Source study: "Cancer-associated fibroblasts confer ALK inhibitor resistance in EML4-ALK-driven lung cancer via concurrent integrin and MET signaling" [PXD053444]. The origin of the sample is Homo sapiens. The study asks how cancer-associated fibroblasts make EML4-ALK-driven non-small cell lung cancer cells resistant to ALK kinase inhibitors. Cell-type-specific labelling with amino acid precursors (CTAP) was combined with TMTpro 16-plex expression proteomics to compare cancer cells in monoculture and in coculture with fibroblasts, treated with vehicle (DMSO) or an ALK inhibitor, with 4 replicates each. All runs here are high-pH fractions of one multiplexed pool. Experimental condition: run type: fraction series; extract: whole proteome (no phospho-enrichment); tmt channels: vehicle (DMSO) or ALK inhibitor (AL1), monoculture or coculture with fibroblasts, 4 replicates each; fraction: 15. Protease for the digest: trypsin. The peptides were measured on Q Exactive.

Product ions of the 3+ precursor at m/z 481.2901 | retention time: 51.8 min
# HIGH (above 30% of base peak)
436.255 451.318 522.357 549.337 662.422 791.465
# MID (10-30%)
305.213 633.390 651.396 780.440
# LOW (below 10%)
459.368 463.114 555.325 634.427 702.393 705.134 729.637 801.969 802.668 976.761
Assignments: y1+ at 451.32; y2+ at 522.36; y3+ at 651.40; y4+ at 780.44; b1+ at 436.26; b2+ at 549.34; b3+ at 662.42; b4+ at 791.47; y3-H2O+ at 633.39; a3+ at 634.43; whole tag at 305.21
Rank 1: [+304.2071]-MLLEEAK[+304.2071] - 0.55; or [+304.2071]-MIIEEAK[+304.2071] - 0.45
Mass alone cannot separate the I and L versions.
Precursor neutral mass: 1440.848 Da